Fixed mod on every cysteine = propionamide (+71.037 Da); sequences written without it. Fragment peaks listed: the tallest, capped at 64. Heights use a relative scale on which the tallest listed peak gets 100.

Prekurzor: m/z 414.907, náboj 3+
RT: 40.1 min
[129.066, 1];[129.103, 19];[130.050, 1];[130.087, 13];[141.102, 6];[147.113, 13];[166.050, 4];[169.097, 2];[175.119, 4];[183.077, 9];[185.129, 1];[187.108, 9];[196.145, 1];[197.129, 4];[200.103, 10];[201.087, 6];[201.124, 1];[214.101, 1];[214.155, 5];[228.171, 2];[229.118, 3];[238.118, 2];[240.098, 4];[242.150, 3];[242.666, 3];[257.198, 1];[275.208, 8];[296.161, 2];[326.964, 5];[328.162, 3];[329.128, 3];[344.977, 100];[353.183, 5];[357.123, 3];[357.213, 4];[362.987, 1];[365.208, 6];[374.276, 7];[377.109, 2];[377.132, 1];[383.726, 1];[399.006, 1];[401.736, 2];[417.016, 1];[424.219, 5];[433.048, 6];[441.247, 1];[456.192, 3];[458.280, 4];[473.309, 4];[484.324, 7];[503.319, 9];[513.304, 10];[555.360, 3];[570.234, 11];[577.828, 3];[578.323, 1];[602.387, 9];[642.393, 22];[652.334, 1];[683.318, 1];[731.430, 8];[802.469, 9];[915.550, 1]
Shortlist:
- AQQLAEVEVKK	99%
Mods: none | Elemental formula: C54H95N15O18 | Monoisotopic mass: 1241.6980 Da | Intensity explained: 37% | Protein match: Major vault protein (MVP, Q14764) | Position in protein: 784-794 | Taxon: Homo sapiens | Order not fixed by the main ion series: A1-Q2
Explained peaks: y1-H2O at 129.103, y1 at 147.113, y1-NH3 at 130.087, y9-H2O^2+ at 513.304, b2 at 200.103, y4 at 503.319, b2-NH3 at 183.077, y5 at 602.387, y7 at 802.469, y2 at 275.208, y6 at 731.430, y3 at 374.276, b4-NH3 at 424.219, y6-H2O^2+ at 357.213, y8^2+ at 458.280, b3 at 328.162, y10-NH3^2+ at 577.828, y7^2+ at 401.736, y2-H2O at 257.198, b4 at 441.247, y8 at 915.550

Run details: Sample origin: Homo sapiens. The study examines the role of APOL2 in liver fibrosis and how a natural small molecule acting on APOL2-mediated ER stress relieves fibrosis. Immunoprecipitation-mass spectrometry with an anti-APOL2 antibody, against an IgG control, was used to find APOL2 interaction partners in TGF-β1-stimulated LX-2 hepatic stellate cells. Recorded for this sample: strain: LX-2; material: cell lysate; treatment: TGF-β1. The proteins underwent trypsin digestion. Spectra were recorded on Q Exactive using HCD fragmentation.